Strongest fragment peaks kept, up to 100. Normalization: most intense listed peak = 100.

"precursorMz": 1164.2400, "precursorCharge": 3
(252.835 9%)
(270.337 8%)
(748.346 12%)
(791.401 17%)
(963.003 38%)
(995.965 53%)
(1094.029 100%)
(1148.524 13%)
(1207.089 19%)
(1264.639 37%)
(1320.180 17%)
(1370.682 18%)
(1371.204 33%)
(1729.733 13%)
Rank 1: YSEDAAITLLNLPVPPDN(deam)ADIDADRYLEMVR (45%)
Peak annotations:
995.965  y(17)++
1094.029  y(19)++
1371.204  y(24)++

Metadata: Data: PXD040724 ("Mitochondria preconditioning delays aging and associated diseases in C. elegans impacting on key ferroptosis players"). Sample organism: Caenorhabditis elegans. Sample conditions: material: whole worms; extract: tryptic digest of worm lysate. The proteins were cleaved with trypsin. The data come from Q Exactive.